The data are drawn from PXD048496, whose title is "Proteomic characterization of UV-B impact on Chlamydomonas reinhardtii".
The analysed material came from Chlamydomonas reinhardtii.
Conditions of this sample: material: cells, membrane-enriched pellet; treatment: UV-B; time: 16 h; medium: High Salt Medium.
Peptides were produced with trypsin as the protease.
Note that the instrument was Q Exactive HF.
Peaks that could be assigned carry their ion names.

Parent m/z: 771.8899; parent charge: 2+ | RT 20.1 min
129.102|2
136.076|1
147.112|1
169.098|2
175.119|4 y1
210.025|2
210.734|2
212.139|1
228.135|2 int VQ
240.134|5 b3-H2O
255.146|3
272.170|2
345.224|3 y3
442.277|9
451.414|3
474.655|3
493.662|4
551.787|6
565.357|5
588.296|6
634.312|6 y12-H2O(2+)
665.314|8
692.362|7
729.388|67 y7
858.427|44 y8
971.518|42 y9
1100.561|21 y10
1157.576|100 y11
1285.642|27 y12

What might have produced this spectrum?
GTVQGELEGPTEAVR (very high)

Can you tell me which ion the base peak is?
At m/z 1157.576: y11, corresponding to the last 11 residues (GELEGPTEAVR), charge 1+.

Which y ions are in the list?
y1, y3, y7, y8, y9, y10, y11 and y12.